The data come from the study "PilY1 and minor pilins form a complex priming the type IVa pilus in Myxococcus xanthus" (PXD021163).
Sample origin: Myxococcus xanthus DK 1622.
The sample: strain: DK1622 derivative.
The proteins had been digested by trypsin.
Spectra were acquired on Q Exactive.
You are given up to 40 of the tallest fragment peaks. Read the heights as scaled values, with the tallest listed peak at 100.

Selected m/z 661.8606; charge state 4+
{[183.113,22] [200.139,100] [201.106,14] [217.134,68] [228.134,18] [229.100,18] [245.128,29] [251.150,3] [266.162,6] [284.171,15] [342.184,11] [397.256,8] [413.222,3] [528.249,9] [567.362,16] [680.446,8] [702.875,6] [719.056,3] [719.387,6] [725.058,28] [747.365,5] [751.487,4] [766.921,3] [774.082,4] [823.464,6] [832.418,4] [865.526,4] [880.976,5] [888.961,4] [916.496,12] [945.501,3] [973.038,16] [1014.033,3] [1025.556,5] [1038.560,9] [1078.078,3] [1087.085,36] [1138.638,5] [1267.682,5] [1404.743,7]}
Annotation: 200.139 -> a2, 217.134 -> int. PF-CO, 1087.085 -> y19(2+), 245.128 -> int. PF, 725.058 -> y19(3+), 228.134 -> b2, 229.100 -> int. PM, 567.362 -> y5, 973.038 -> y17(2+), 284.171 -> y2, 201.106 -> int. PM-CO, 916.496 -> y16(2+), 342.184 -> int. PFP, 528.249 -> int. PMLAD, 1038.560 -> y18(2+), 680.446 -> y6, 397.256 -> y3, 1404.743 -> y12, 266.162 -> y2-H2O, 823.464 -> y14(2+), 702.875 -> y12(2+), 1025.556 -> y9, 880.976 -> y15(2+), 1138.638 -> y10, 1267.682 -> y11, 865.526 -> y8, 774.082 -> y20(3+), 751.487 -> y7, 1078.078 -> y19-H2O(2+), 413.222 -> int. PMLA, 766.921 -> y13(2+), 251.150 -> int. LH
Interpretation: NLPFPMLADIKHELC(cam)NALGILHK
ID confidence: 50%
Alternative assignments: NLPFPMLADLKHELC(cam)NALGILHK (50%)
The I/L forms fit the peaks equally well.
Precursor neutral mass: 2643.413 Da